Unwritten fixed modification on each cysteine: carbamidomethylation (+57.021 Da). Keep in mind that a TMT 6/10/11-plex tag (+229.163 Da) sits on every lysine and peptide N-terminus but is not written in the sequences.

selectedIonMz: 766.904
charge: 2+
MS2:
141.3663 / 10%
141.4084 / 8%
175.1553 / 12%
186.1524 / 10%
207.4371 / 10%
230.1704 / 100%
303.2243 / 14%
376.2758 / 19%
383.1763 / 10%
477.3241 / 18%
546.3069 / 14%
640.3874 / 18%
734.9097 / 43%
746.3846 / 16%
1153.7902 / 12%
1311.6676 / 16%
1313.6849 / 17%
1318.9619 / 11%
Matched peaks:
376.28 → y(1)
477.32 → y(2)
640.39 → y(3)
546.31 → b(4)
746.38 → b(6)
303.22 → a(1)
734.91 → parent-64^2+
230.17 → intact tag
Sequences that fit:
  TGGTAEM(ox)YTK (firm, 99%)
Modified residues: oxidation on M7; Formula: C60[13C]8H111N13[15N]2O22S; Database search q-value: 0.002; Neutral mass: 1531.793 Da; Residues whose order the peaks leave open: T1-T4, A5-E6

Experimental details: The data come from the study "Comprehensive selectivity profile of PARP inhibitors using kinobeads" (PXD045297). Material from Homo sapiens was analysed. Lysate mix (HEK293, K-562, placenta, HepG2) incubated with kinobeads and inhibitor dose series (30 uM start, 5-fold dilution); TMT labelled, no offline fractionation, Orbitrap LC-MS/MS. Sample conditions: material: lysate mix of HEK293, K-562, HepG2 cells and placenta; method: kinobeads pull-down, TMT labelled. Peptides were produced with trypsin as the protease.